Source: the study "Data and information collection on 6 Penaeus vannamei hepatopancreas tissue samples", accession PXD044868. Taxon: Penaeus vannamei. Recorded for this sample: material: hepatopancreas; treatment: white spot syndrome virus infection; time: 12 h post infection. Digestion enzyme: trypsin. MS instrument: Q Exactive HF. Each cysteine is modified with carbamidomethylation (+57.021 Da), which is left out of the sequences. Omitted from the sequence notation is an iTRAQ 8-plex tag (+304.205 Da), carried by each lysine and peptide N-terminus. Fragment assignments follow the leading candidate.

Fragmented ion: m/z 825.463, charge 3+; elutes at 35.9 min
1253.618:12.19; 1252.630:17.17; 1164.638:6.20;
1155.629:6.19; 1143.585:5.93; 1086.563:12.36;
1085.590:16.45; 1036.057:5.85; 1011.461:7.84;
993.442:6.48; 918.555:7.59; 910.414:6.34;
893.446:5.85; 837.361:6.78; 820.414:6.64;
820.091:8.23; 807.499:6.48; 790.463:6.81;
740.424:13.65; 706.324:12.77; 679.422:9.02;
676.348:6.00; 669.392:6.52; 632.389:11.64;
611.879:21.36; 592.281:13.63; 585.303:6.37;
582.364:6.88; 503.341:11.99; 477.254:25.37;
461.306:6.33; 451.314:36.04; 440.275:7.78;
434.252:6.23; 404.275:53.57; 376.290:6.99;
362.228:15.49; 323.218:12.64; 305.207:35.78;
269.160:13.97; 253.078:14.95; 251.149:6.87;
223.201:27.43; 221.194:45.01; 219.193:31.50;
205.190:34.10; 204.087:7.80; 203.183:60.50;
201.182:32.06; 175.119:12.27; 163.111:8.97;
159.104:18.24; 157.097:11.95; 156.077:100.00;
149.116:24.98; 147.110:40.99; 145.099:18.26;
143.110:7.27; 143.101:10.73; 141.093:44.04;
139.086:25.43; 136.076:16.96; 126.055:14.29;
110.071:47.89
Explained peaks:
mz,ion
451.31,y1
582.36,y2
669.39,y3
740.42,y4
1252.63,y8
1036.06,y13 2+
404.28,b1
503.34,b2
632.39,b3
790.46,b5
611.88,b6 2+
376.29,a1
Assignment: VVESAKPWNDASMK (confidence 99%)
Mods: only the fixed ones
Formula: C89[13C]21H180N27[15N]3O31S
Calculated monoisotopic mass: 2473.3767 Da
Organism: Penaeus vannamei
Specificity: one end was not made by the enzyme